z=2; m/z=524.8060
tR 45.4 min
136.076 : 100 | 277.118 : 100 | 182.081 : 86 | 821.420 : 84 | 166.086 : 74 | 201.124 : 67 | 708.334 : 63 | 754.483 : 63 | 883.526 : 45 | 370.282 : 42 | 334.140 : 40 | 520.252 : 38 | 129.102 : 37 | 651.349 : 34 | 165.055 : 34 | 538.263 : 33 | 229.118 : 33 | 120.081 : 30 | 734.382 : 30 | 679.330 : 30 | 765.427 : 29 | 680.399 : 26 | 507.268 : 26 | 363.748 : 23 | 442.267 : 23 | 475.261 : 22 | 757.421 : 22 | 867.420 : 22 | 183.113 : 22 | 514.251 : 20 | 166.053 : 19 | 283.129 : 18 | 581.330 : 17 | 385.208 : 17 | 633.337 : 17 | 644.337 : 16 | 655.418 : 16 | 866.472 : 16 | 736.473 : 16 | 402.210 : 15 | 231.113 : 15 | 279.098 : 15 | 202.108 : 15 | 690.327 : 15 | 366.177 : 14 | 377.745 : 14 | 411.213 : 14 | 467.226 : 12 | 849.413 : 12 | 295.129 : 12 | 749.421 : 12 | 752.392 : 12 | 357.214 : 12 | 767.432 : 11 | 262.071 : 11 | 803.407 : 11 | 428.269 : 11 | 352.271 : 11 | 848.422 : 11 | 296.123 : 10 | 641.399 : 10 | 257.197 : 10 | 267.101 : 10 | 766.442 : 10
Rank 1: KKIPSTVEF (99%)
Calculated mass: 1047.5964 Da
Intensity explained: 30%
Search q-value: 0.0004
Measured neutral mass: 1047.597 Da
Order not shown by the fragments: P4-T6
Identified fragments:
- 120.081: F immonium
- 166.086: y1
- 257.197: b2
- 277.118: y2-H2O
- 295.129: y2
- 352.271: b3-H2O
- 370.282: b3
- 377.745: b7++
- 385.208: internal PSTV
- 442.267: b8++
- 514.251: internal PSTVE
- 655.418: b6
- 679.330: y6
- 736.473: b7-H2O
- 754.483: b7
- 883.526: b8
Looks chimeric with: EVHTALTNY, 2+, precursor 524.26. Ions: y1 182.081, b2 229.118, y2 296.123, b3 366.177, b4 467.226, b5 538.263, b6 651.349, b7 752.392

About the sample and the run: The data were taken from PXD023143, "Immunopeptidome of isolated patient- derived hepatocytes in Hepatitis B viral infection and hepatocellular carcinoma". The sample was sourced from Homo sapiens. Sample details: extract: HLA-I bound peptides (immunoprecipitation). The samples were not digested with a protease. Which instrument and fragmentation? Orbitrap Fusion Lumos and HCD.